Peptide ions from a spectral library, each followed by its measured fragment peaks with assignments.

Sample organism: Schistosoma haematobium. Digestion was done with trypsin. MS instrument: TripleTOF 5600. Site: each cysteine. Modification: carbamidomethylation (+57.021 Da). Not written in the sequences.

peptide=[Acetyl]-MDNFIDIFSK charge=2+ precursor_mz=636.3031
-----
#1 (84.081 9) [immonium K-NH3]
#2 (86.096 17) [immonium L/I]
#3 (88.041 10) [immonium D]
#4 (89.059 9)
#5 (98.061 10)
#6 (103.038 19)
#7 (104.053 24) [immonium M]
#8 (120.083 25) [immonium F]
#9 (129.103 15) [y1-H2O]
#10 (133.085 11)
#11 (146.064 60) [a1]
#12 (147.114 15) [y1]
#13 (174.060 58) [b1]
#14 (185.057 21)
#15 (201.125 17) [internal ID-CO]
#16 (202.085 17) [internal DN-CO]
#17 (212.068 13)
#18 (216.139 12) [y2-H2O]
#19 (217.065 10)
#20 (229.120 30) [internal ID]
#21 (230.080 65) [internal DN]
#22 (233.165 19)
#23 (234.123 17) [internal NF-CO]
#24 (234.145 73) [y2]
#25 (234.160 9)
#26 (235.112 14) [internal FS]
#27 (262.117 12) [internal NF]
#28 (289.085 15) [b2]
#29 (314.117 13)
#30 (330.181 9)
#31 (332.124 22)
#32 (340.168 12)
#33 (342.206 18) [internal IDI]
#34 (358.108 18)
#35 (360.126 9)
#36 (375.140 10) [a3]
#37 (376.187 38) [internal FID]
#38 (376.264 17)
#39 (377.149 24) [internal DNF]
#40 (381.215 99) [y3]
#41 (398.248 21)
#42 (403.130 32) [b3]
#43 (427.201 19)
#44 (445.211 60)
#45 (473.205 21)
#46 (489.278 10) [internal FIDI]
#47 (490.232 13) [internal DNFI]
#48 (494.298 36) [y4]
#49 (505.179 13)
#50 (522.204 14) [a4]
#51 (550.203 41) [b4]
#52 (570.225 9)
#53 (588.229 11)
#54 (609.327 100) [y5]
#55 (619.270 12)
#56 (619.291 11)
#57 (620.283 9)
#58 (722.414 86) [y6]
#59 (869.487 32) [y7]
#60 (966.492 14) [y8-NH3]
#61 (983.521 17) [y8]
#62 (1081.542 40) [y9-NH3]
#63 (1098.545 20) [y9]
#64 (1237.663 9)
-----
Reliability: 99%

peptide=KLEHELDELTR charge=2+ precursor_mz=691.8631
-----
#1 (84.082 11) [immonium K-NH3]
#2 (86.097 20) [immonium L/I]
#3 (102.055 6) [immonium E]
#4 (110.072 9) [immonium H]
#5 (129.101 12)
#6 (130.096 5)
#7 (133.044 6)
#8 (175.120 8) [y1]
#9 (179.050 14)
#10 (197.125 7)
#11 (200.140 10)
#12 (215.139 6)
#13 (217.141 6)
#14 (221.103 7)
#15 (228.138 8)
#16 (229.123 5)
#17 (240.137 6)
#18 (245.128 6)
#19 (249.103 11)
#20 (258.113 5)
#21 (259.137 7) [y2-NH3]
#22 (267.111 10)
#23 (268.109 5)
#24 (304.162 7)
#25 (327.215 5)
#26 (333.167 5)
#27 (353.221 11) [b3-H2O]
#28 (357.186 7)
#29 (378.149 7) [internal EHE-H2O]
#30 (380.192 7) [internal LEH]
#31 (389.258 7) [y3]
#32 (396.155 10) [internal EHE]
#33 (408.198 5)
#34 (428.233 5)
#35 (458.252 6)
#36 (469.197 7)
#37 (508.286 7) [b4]
#38 (509.285 8)
#39 (518.292 13) [y4]
#40 (519.313 8)
#41 (616.302 5) [y5-NH3]
#42 (629.328 6)
#43 (633.330 8) [y5]
#44 (717.346 7)
#45 (746.389 13)
#46 (746.411 9) [y6]
#47 (815.391 7)
#48 (857.433 7) [y7-H2O]
#49 (866.415 6)
#50 (875.446 18) [y7]
#51 (928.476 9)
#52 (995.490 5) [y8-NH3]
#53 (1012.517 23) [y8]
#54 (1012.521 11)
#55 (1014.541 6)
#56 (1081.523 5)
#57 (1123.540 6) [y9-H2O]
#58 (1141.522 9)
#59 (1141.564 6) [y9]
#60 (1141.576 11)
#61 (1254.641 7) [y10]
#62 (1364.715 14)
#63 (1382.733 100) [parent]
#64 (1383.682 21)
-----
Reliability: 99%

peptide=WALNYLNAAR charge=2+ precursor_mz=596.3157
-----
#1 (86.096 46) [immonium L/I]
#2 (120.082 38)
#3 (132.081 35)
#4 (136.077 31) [immonium Y]
#5 (158.097 38) [y1-NH3]
#6 (159.089 54) [immonium W]
#7 (170.068 27)
#8 (175.118 27) [y1]
#9 (187.147 100)
#10 (201.122 31)
#11 (215.142 42)
#12 (228.136 31)
#13 (229.126 31) [y2-NH3]
#14 (230.132 61) [a2]
#15 (240.149 20)
#16 (241.098 46)
#17 (250.122 20)
#18 (258.124 54) [b2]
#19 (259.137 27)
#20 (272.178 33)
#21 (298.138 21)
#22 (299.165 26)
#23 (317.197 19) [y3]
#24 (357.165 20)
#25 (358.156 17)
#26 (378.161 16)
#27 (391.204 31) [internal LNY]
#28 (392.144 24)
#29 (401.165 19)
#30 (409.202 24)
#31 (413.137 19)
#32 (431.233 59) [y4]
#33 (446.147 19)
#34 (468.229 23) [b4-NH3]
#35 (472.222 17)
#36 (490.249 17)
#37 (491.243 27)
#38 (521.203 16)
#39 (544.321 62) [y5]
#40 (557.261 17)
#41 (559.313 23)
#42 (579.304 24)
#43 (587.804 20) [parent-NH3^2]
#44 (591.285 19)
#45 (666.228 16)
#46 (694.340 19)
#47 (705.379 23)
#48 (707.393 78) [y6]
#49 (717.398 17)
#50 (741.419 19)
#51 (821.414 58)
#52 (821.437 46) [y7]
#53 (822.435 58)
#54 (933.377 17)
#55 (934.513 85) [y8]
#56 (934.529 38)
#57 (934.550 23)
#58 (935.557 31)
#59 (1002.520 31)
#60 (1003.503 37)
#61 (1005.542 31) [y9]
#62 (1005.580 19)
#63 (1006.565 36)
#64 (1189.606 28)
-----
Reliability: 99%

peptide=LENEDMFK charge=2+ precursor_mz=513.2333
-----
#1 (84.082 13) [immonium K-NH3]
#2 (86.097 68) [immonium L/I]
#3 (102.055 11) [immonium E]
#4 (120.080 15) [immonium F]
#5 (129.102 16) [y1-H2O]
#6 (136.077 9)
#7 (147.112 19) [y1]
#8 (156.107 9)
#9 (183.111 7)
#10 (201.125 9)
#11 (215.139 96) [a2]
#12 (243.134 38) [b2]
#13 (244.098 35) [internal EN]
#14 (245.085 11)
#15 (248.163 9)
#16 (276.172 11) [y2-H2O]
#17 (277.136 7)
#18 (294.184 53) [y2]
#19 (324.083 7)
#20 (325.079 8)
#21 (339.089 7)
#22 (342.097 11)
#23 (357.179 10) [b3]
#24 (359.122 25) [internal NED]
#25 (369.178 11)
#26 (376.120 9) [internal EDM]
#27 (389.111 9)
#28 (409.201 7)
#29 (415.250 9)
#30 (416.260 12)
#31 (425.228 31) [y3]
#32 (435.138 9)
#33 (454.133 7)
#34 (470.159 7)
#35 (488.171 9) [internal ENED]
#36 (490.163 10) [internal NEDM]
#37 (500.268 9)
#38 (540.247 22) [y4]
#39 (542.264 7)
#40 (651.257 7)
#41 (669.300 17) [y5]
#42 (766.310 26) [y6-NH3]
#43 (767.304 6) [y6-NH3 iso1]
#44 (783.304 16)
#45 (783.337 100) [y6]
#46 (783.364 20)
#47 (784.437 11)
#48 (878.359 6)
#49 (883.351 7)
#50 (894.391 6) [y7-H2O]
#51 (895.379 15) [y7-NH3]
#52 (905.241 7)
#53 (912.357 7)
#54 (912.385 27) [y7]
#55 (913.370 9)
#56 (913.491 6)
#57 (914.393 8)
#58 (923.336 7)
#59 (924.368 4)
#60 (1009.461 7)
#61 (1025.467 50) [parent]
#62 (1025.580 11)
#63 (1027.345 13)
#64 (1527.760 5)
-----
Reliability: 99%